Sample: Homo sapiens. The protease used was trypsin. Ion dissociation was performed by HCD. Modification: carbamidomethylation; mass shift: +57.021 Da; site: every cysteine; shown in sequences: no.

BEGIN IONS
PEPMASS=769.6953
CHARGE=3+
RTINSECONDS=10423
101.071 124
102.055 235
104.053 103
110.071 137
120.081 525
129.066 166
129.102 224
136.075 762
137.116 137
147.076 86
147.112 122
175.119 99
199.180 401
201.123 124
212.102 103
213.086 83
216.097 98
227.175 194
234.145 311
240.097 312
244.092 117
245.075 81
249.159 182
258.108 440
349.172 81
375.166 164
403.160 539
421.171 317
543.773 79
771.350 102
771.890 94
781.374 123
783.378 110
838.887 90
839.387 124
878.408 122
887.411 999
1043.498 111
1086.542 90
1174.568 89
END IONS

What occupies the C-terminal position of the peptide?
Lysine (K)

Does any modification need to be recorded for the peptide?
Yes, it bears deamidation on N6.

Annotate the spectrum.
y1 at 147.112; y2 at 234.145; y3 at 349.172; y9 at 1043.498; y13^2+ at 781.374; y14^2+ at 838.887; y15^2+ at 887.411; b2 at 258.108; b3 at 421.171; y1-H2O at 129.102; y15-H2O^2+ at 878.408; b2-H2O at 240.097; b3-H2O at 403.160; a1 at 102.055; int. LL-CO at 199.180; int. PN(deam) at 213.086; int. LL at 227.175; int. N(deam)E at 245.075; imm Q at 101.071; imm H at 110.071; imm F at 120.081; imm Y at 136.075; y14^2+ isotope at 839.387

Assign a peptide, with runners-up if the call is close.
#1 EQYIPN(deam)EEFLHSDLLEDSK (99%)

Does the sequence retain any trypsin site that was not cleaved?
None were missed.

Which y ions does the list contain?
y1, y2, y3, y9, y13, y14 and y15.